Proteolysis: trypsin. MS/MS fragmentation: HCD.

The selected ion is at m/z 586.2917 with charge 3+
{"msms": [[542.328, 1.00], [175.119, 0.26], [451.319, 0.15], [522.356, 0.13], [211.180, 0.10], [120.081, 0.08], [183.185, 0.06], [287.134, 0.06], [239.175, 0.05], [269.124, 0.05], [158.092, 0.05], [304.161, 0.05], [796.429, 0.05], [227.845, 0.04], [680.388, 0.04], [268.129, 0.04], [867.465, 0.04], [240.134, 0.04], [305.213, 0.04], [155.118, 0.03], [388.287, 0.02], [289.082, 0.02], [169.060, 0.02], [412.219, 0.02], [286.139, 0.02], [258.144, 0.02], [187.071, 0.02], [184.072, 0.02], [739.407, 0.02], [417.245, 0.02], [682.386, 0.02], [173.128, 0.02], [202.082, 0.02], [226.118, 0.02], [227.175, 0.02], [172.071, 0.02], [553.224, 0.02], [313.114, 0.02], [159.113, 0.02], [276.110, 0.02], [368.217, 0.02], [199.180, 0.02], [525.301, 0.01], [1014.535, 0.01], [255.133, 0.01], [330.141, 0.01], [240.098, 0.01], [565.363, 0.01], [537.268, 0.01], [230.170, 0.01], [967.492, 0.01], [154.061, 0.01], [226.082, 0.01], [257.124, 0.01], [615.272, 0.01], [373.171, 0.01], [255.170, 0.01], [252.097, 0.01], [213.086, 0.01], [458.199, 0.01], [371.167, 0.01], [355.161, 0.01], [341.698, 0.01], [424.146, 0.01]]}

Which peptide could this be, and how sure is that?
[+42.0106]-GSVSNQQFAGGC[+57.0215]AK[+304.2071]
How sure: firm, 99%

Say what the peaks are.
- 120.081: imm F
- 169.060: b2-H2O+
- 187.071: b2+
- 258.144: a3+
- 268.129: b3-H2O+
- 286.139: b3+
- 305.213: cleaved tag
- 330.141: SNQ internal
- 341.698: y3++
- 355.161: b4-H2O+
- 371.167: NQQ internal
- 373.171: b4+
- 451.319: y1+
- 458.199: SNQQ internal
- 522.356: y2+
- 615.272: b6+
- 682.386: y3+
- 739.407: y4+
- 796.429: y5+
- 867.465: y6+
- 1014.535: y7+